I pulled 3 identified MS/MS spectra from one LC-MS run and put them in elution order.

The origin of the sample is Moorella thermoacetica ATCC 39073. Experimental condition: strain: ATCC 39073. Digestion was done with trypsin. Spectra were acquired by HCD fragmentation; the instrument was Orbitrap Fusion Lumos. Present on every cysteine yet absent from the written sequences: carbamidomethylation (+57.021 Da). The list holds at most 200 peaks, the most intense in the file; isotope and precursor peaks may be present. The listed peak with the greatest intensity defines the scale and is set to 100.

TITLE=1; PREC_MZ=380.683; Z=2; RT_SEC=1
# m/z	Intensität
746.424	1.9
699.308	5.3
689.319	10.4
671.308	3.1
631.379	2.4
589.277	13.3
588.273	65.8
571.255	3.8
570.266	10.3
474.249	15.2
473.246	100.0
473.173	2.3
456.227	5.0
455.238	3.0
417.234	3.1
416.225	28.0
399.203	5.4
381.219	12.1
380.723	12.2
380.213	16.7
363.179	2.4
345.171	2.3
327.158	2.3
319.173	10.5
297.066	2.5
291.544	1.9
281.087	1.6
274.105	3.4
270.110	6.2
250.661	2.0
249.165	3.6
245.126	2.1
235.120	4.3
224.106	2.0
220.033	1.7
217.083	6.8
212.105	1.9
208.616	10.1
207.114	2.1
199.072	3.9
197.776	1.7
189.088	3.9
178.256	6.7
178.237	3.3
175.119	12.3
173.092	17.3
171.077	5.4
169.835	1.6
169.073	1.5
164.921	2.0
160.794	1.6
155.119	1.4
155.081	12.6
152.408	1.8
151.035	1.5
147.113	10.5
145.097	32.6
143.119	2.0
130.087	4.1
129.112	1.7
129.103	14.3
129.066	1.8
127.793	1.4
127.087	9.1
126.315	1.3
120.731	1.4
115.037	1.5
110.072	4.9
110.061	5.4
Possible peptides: {"ATDGPGSR": "firm, 99%"}
What each peak is: 145.097 (a2), 155.081 (b2-H2O), 173.092 (b2), 175.119 (y1), 189.088 (internal TD-CO), 199.072 (internal TD-H2O), 208.616 (y4 2+), 212.105 (internal GPG), 217.083 (internal TD), 245.126 (y2-NH3), 270.110 (b3-H2O), 274.105 (internal TDG), 319.173 (y3), 399.203 (y4-NH3), 416.225 (y4), 455.238 (y5-H2O), 473.246 (y5), 474.249 (y5 iso1), 570.266 (y6-H2O), 588.273 (y6), 589.277 (y6 iso1), 671.308 (y7-H2O), 689.319 (y7)

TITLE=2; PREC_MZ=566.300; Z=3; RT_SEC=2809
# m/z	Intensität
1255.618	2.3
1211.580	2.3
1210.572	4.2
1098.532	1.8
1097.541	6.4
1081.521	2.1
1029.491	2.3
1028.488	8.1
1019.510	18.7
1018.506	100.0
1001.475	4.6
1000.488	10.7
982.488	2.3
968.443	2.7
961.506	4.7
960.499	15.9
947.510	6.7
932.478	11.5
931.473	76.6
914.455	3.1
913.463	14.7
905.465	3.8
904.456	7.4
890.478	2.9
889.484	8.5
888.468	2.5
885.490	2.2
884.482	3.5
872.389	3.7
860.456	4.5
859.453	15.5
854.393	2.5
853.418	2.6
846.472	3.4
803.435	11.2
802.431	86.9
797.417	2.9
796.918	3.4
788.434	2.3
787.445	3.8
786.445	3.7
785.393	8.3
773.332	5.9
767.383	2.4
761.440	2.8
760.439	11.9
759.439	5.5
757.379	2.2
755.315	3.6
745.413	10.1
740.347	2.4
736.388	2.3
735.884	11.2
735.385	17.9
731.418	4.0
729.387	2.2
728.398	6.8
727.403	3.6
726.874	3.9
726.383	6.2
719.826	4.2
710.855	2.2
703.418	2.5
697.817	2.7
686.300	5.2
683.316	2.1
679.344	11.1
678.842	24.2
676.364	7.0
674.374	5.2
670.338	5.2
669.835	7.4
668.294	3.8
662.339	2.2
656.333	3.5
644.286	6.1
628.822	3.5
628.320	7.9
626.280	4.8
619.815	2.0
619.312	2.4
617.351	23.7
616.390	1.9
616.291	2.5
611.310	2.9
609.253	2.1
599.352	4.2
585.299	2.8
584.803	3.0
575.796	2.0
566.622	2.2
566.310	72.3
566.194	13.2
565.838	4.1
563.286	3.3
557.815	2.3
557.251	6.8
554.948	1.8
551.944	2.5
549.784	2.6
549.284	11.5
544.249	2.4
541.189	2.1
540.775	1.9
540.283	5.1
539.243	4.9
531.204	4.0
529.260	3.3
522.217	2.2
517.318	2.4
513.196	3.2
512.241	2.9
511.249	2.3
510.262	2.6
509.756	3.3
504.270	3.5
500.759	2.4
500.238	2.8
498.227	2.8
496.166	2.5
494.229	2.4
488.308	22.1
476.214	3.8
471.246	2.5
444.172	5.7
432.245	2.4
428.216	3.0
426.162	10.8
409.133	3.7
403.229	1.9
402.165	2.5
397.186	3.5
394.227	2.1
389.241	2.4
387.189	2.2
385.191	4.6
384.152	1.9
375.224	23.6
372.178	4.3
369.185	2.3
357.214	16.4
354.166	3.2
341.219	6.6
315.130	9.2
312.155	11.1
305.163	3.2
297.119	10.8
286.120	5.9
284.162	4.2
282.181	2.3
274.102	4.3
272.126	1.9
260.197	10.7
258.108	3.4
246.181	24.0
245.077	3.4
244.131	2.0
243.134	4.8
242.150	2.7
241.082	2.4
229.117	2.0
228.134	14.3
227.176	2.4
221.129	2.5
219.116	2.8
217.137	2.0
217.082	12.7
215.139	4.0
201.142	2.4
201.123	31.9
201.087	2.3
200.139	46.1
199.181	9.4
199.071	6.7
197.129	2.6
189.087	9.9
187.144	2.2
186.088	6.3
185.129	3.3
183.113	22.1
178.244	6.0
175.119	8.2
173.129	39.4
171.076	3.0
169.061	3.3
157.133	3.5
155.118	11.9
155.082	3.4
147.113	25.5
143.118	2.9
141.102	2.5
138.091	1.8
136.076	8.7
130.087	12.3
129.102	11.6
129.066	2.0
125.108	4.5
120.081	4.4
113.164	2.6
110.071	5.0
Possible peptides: {"NLITSAHTGQGIDELK": "firm, 98%"}
What each peak is: 110.071 (immonium H), 129.102 (y1-H2O), 130.087 (y1-NH3), 147.113 (y1), 200.139 (a2), 201.142 (a2 iso1), 228.134 (b2), 260.197 (y2), 341.219 (b3), 389.241 (y3), 397.186 (internal TSAH), 471.246 (internal IDEL), 504.270 (y4), 540.283 (y10-H2O 2+), 540.775 (b11 2+), 549.284 (y10 2+), 549.784 (y10 2+ iso1), 575.796 (y11-H2O 2+), 584.803 (y11 2+), 585.299 (y11 2+ iso1), 617.351 (y5), 619.312 (y12-H2O 2+), 619.815 (y12-H2O 2+ iso1), 628.320 (y12 2+), 628.822 (y12 2+ iso1), 669.835 (y13-H2O 2+), 670.338 (y13-H2O 2+ iso1), 674.374 (y6), 678.842 (y13 2+), 679.344 (y13 2+ iso1), 726.383 (y14-H2O 2+), 726.874 (y14-NH3 2+), 735.385 (y14 2+), 735.884 (y14 2+ iso1), 736.388 (y14 2+ iso2), 767.383 (b15-NH3 2+), 802.431 (y7), 803.435 (y7 iso1), 859.453 (y8), 860.456 (y8 iso1), 960.499 (y9), 961.506 (y9 iso1)

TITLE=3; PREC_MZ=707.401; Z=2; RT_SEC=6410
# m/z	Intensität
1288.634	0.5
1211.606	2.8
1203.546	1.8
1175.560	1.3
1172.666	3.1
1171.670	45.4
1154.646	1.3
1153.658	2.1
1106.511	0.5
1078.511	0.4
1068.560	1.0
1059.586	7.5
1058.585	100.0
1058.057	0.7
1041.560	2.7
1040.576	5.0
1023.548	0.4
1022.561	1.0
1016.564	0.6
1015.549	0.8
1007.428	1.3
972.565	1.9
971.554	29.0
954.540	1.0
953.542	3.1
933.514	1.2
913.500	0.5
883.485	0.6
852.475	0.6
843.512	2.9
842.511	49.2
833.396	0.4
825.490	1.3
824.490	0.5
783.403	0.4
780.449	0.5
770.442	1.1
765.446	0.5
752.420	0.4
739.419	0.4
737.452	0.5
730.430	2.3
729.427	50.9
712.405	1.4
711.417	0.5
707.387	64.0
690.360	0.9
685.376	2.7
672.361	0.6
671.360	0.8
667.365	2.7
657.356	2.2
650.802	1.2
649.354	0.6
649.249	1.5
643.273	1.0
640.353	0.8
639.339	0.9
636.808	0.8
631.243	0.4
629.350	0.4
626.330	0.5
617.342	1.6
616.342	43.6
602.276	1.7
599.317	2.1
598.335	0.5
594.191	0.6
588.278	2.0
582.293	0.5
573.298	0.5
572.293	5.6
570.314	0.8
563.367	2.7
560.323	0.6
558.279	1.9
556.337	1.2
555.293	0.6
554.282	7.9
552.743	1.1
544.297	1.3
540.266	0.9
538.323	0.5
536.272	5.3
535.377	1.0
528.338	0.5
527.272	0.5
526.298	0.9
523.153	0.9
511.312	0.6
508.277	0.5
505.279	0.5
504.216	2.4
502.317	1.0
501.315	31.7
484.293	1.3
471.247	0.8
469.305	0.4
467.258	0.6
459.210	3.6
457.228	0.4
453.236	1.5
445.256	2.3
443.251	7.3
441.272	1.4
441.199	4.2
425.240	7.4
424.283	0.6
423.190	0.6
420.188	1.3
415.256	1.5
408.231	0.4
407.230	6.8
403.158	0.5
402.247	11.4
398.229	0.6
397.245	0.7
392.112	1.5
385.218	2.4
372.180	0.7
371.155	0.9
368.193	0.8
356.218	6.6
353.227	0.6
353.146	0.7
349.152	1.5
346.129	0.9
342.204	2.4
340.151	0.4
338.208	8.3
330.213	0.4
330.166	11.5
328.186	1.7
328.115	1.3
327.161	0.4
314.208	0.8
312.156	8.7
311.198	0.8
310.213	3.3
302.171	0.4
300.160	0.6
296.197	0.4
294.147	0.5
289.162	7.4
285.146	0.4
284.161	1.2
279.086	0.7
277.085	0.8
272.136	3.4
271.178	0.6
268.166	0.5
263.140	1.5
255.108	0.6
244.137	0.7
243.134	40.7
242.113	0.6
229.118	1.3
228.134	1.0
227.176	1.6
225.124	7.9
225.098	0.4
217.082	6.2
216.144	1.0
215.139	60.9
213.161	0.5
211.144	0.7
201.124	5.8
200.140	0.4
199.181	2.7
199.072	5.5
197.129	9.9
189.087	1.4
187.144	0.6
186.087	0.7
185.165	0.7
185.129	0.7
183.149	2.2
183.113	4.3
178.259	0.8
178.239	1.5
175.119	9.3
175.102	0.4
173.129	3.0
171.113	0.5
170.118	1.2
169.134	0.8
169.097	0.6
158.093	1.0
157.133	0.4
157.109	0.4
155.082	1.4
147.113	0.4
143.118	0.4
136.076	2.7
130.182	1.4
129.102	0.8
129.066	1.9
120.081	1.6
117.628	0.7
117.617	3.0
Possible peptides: {"EIISELIDVLNR": "firm, 99%"}
What each peak is: 157.109 (y1-H2O), 158.093 (y1-NH3), 173.129 (internal IS-CO), 175.119 (y1), 183.113 (internal IS-H2O), 185.165 (internal VL-CO), 189.087 (internal SE-CO), 199.072 (internal SE-H2O), 199.181 (internal II-CO), 200.140 (internal LN-CO), 201.124 (internal IS), 213.161 (internal VL), 215.139 (a2), 216.144 (a2 iso1), 217.082 (internal SE), 225.124 (b2-H2O), 227.176 (internal II), 228.134 (internal LN), 229.118 (internal ID), 243.134 (b2), 244.137 (b2 iso1), 272.136 (y2-NH3), 289.162 (y2), 296.197 (internal IIS-H2O), 312.156 (internal ISE-H2O), 314.208 (internal IIS), 328.186 (internal IDV), 330.166 (internal ISE), 338.208 (b3-H2O), 342.204 (internal LID), 356.218 (b3), 385.218 (y3-NH3), 402.247 (y3), 415.256 (a4), 425.240 (b4-H2O), 441.272 (internal LIDV), 443.251 (b4), 471.247 (internal ELID), 484.293 (y4-NH3), 501.315 (y4), 502.317 (y4 iso1), 544.297 (a5), 554.282 (b5-H2O), 572.293 (b5), 573.298 (b5 iso1), 598.335 (y5-H2O), 599.317 (y5-NH3), 616.342 (y5), 617.342 (y5 iso1), 667.365 (b6-H2O), 685.376 (b6), 711.417 (y6-H2O), 712.405 (y6-NH3), 729.427 (y6), 730.430 (y6 iso1), 780.449 (b7-H2O), 825.490 (y7-NH3), 842.511 (y7), 843.512 (y7 iso1), 953.542 (y8-H2O), 954.540 (y8-H2O iso1), 971.554 (y8), 972.565 (y8 iso1), 1040.576 (y9-H2O), 1041.560 (y9-NH3), 1058.585 (y9), 1059.586 (y9 iso1), 1153.658 (y10-H2O), 1154.646 (y10-NH3), 1171.670 (y10), 1172.666 (y10 iso1)